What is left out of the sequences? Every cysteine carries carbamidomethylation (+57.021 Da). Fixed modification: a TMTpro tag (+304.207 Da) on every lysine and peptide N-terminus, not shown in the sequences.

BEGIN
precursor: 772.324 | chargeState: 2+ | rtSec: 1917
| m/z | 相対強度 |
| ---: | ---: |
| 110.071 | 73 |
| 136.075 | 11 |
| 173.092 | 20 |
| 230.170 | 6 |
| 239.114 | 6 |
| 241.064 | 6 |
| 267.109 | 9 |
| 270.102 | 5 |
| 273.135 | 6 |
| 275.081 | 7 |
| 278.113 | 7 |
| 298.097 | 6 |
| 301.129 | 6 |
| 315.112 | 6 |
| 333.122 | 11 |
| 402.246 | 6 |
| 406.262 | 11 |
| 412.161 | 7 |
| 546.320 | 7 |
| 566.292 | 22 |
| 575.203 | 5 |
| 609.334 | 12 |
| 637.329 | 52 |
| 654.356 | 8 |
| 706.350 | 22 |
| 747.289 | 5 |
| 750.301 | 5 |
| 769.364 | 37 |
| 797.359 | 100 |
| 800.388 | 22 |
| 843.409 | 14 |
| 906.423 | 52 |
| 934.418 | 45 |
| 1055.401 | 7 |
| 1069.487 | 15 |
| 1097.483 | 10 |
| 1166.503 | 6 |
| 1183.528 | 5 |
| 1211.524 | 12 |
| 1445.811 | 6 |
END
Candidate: TCACHYNCPG - 0.99
Molecular formula: C56[13C]7H95N17[15N]2O20S3; Intensity explained: 80%; Cleavages seen: 8 of 9; Neutral mass: 1542.633 Da; Peptide ends: one end was not made by the enzyme; Order not fixed by the main ion series: P9-G10
Matched peaks:
797.36 b4
110.07 Imm-H
906.42 a5
637.33 b3
934.42 b5
769.36 a4
566.29 b2
173.09 y2
1069.49 a6
609.33 a3
1211.52 b7
136.08 Imm-Y
333.12 y3
406.26 b1
1097.48 b6
275.08 int NC
278.11 int YN
301.13 int HY
273.14 int HY-28
298.10 int CH
315.11 y3-18
270.10 int CH-28
1183.53 a7
747.29 y6
575.20 int CHYN

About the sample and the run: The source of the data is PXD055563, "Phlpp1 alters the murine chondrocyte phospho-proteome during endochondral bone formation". Sample species: Mus musculus. Recorded for this sample: material: chondrocytes; extract: total protein (unenriched); fraction: 06. Peptides were produced with trypsin as the protease. Measured on Orbitrap Fusion Lumos.